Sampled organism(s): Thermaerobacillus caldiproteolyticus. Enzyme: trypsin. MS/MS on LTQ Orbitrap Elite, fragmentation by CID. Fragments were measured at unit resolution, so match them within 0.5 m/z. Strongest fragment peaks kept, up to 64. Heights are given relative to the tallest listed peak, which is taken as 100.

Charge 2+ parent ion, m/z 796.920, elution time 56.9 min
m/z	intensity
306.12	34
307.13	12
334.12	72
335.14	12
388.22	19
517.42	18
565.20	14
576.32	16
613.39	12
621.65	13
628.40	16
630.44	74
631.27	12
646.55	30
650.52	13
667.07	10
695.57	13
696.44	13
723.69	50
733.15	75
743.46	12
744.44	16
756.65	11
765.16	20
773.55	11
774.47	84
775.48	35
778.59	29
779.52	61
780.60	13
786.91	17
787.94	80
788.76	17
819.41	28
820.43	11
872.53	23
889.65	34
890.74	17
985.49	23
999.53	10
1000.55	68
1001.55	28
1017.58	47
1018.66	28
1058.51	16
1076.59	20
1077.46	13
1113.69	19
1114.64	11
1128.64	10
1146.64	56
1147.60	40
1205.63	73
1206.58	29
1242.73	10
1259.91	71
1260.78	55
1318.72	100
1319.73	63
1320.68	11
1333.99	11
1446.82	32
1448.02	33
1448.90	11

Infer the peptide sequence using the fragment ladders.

The neutral mass calculated from the precursor m/z 796.920 and charge 2+ is 1591.825 Da.

y ions, from the C-terminus, starting at water plus a proton (19.018):
y? 388.22: +369.20 = an unresolved gap
y? 517.42: +129.20 = E
y? 646.55: +129.13 = E
y? 774.47: +127.92 = K/Q
y? 889.65: +115.18 = D
y? 1017.58: +127.93 = K/Q
y? 1146.64: +129.06 = E
y? 1259.91: +113.27 = L/I
From the final y ion to the full peptide (MH+): 332.92 = possibly F + W, or M(+15.99) + W

b ladder as read from the N-terminus, with a proton (1.007) as the base:
b2 334.12: +333.11 = possibly F + W, or M(+15.99) + W
b4 576.32: +242.20 = possibly E + L/I, or K/Q + N
b6 819.41: +243.09 = possibly D + K/Q, or E + N, or G + W, or R + S
b8 1076.59: +257.18 = possibly A + W, or C(+57.02) + P, or E + K/Q, or R + T
b9 1205.63: +129.04 = E
b10 1318.72: +113.09 = L/I
b11 1446.82: +128.10 = K/Q
From the last b ion to the whole peptide (MH+, less water): 128.00 = K/Q

What the steps support is {333.11}LE(K/Q)D(K/Q)EEL(K/Q)(K/Q); they leave the rest open. Each L may be isoleucine.

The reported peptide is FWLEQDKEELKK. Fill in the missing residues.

Gap 333.11 -> FW (333.148)
Whole peptide: calculated 1591.825 Da, measured 1591.825.

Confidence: 0.99
Peak identities:
1318.72: b10
774.47: y6
787.94: parent-H2O(2+)
630.44: y10(2+)
1205.63: b9
334.12: b2
1259.91: y10
1319.73: b10 iso1
1146.64: y9
1260.78: y10 iso1
723.69: y11(2+)
1017.58: y8
1147.60: y9 iso1
775.48: y6 iso1
889.65: y7
306.12: a2
1448.02: b11 iso1
1446.82: b11
646.55: y5
1206.58: b9 iso1
819.41: b6
1018.66: y8 iso1
872.53: y7-NH3
1076.59: b8
388.22: y3
517.42: y4
890.74: y7 iso1
1058.51: b8-H2O
576.32: b4
628.40: y5-H2O
1077.46: b8 iso1
820.43: b6 iso1
999.53: y8-H2O
1128.64: y9-H2O
1242.73: y10-NH3